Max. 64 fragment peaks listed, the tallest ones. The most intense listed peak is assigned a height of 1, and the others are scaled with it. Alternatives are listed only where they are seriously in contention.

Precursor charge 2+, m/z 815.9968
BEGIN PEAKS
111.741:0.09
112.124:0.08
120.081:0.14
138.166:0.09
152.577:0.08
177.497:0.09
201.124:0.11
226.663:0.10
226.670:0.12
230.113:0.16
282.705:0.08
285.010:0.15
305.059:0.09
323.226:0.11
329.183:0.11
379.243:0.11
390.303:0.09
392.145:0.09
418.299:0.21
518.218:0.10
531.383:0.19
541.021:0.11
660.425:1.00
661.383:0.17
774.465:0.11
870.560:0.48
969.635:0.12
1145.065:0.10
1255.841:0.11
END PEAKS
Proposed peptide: (+304.21)-LLEPLVTQVTTL, 80%; alternatively something else, 20%
Interpreted peaks:
ion	m/z
b3	660.425
b5	870.560
b1	418.299
b2	531.383
internal TQ	230.113
b6	969.635
internal VT	201.124
internal VTQ	329.183
a1	390.303

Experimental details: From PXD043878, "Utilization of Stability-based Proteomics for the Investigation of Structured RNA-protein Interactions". Source species: Homo sapiens. Digestion was done with trypsin. Mass spectrometer: Orbitrap Exploris 480. Fragmentation method: HCD.